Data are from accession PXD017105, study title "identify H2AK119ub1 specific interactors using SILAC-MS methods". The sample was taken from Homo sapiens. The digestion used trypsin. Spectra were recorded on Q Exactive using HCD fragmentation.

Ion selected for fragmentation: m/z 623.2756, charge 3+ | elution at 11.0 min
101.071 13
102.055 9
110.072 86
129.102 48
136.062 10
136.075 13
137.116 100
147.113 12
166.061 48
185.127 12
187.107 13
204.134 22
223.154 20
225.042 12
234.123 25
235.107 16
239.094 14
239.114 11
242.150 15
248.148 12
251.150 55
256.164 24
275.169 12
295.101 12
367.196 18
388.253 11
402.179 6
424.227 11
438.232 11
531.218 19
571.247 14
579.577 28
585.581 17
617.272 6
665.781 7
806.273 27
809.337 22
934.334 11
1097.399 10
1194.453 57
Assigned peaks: 185.127 -> y1 +R[Label:13C(6)15N(4)] | 242.150 -> y2 +G | 402.179 -> y3 +C[Carbamidomethyl] | 531.218 -> y4 +E | 806.273 -> y6 +C[Carbamidomethyl]D | 934.334 -> y7 +Q | 1097.399 -> y8 +Y | 1194.453 -> y9 +P | 665.781 -> y10++ +K[Label:13C(6)15N(2)] | 809.337 -> y13++ +TGE | 585.581 -> y14+++ +H | 251.150 -> b2 +IH | 223.154 -> a2 | 617.272 -> parent-H2O+++ | 239.114 -> int. HT | 424.227 -> int. TGEK[Label:13C(6)15N(2)] | 101.071 -> Imm-Q | 102.055 -> Imm-E | 110.072 -> Imm-H | 136.075 -> Imm-Y
First choice: IHTGEK[Label:13C(6)15N(2)]PYQC[Carbamidomethyl]DEC[Carbamidomethyl]GR[Label:13C(6)15N(4)], probability 99%
Precursor error: -3.1 ppm
Cleavages seen: 11 of 14
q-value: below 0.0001
Protein: Zinc finger protein 22 (ZNF22, P17026)
Location: 132-146
Taxon: Homo sapiens
Neutral mass: 1866.805 Da
Order taken from the database: T3-E5, C10-D11